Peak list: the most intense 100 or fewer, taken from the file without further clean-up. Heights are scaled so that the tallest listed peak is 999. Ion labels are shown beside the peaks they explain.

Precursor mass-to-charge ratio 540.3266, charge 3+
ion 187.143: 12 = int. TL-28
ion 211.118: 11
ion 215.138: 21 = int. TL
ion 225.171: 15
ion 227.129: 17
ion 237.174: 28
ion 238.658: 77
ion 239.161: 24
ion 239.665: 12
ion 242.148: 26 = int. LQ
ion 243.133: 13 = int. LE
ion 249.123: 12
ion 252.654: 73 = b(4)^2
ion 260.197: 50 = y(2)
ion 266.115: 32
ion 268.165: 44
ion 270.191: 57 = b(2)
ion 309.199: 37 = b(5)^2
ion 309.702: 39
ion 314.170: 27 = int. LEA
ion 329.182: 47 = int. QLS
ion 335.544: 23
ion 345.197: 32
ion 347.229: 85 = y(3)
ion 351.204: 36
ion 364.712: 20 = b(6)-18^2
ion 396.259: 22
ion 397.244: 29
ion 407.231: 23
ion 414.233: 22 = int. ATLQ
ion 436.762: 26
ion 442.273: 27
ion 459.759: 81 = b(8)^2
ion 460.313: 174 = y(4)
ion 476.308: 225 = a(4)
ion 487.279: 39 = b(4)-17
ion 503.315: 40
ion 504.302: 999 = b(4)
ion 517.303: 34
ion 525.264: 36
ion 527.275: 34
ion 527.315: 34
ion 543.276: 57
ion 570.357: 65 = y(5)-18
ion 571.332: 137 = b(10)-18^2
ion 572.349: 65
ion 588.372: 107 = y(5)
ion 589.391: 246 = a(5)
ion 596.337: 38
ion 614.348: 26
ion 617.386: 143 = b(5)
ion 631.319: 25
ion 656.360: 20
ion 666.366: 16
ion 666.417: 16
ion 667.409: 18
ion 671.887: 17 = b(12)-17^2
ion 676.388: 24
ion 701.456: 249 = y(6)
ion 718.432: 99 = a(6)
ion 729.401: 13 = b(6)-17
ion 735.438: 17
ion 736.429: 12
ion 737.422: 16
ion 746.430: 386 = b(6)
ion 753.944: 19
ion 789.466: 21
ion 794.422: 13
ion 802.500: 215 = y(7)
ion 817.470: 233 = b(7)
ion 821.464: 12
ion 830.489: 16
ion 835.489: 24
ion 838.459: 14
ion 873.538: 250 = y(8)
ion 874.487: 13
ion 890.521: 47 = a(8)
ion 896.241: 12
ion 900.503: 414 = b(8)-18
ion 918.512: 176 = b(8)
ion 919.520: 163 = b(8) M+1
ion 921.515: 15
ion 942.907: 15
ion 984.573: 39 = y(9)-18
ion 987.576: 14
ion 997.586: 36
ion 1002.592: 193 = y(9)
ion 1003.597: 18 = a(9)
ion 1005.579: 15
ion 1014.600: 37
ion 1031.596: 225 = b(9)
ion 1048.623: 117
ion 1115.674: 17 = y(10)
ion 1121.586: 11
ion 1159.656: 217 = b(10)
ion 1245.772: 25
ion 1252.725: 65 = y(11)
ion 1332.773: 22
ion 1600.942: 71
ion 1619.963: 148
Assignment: LRPHLEATLQLSLK, 99%
Mods: none
Calculated monoisotopic mass: 1617.9566 Da
Cleavages seen: 11 of 13
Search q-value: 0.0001
Protein: Importin-5 (Ipo5, Q8BKC5)
Location: 251-264
Termini: one end was not made by the enzyme
Order not fixed by the main ion series: L1-R2, L13-K14

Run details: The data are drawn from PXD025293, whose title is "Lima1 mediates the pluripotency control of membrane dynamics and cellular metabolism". Source species: Mus musculus. Conditions of this sample: treatment: proximity-dependent biotinylation of Lima1 interactors; extract: anti-biotin antibody enrichment of biotinylated peptides. Cleavage enzyme: trypsin. The measurements were made on timsTOF Pro. The peak lists were processed by MaxQuant, which moves fragments of known charge to their 1+ m/z.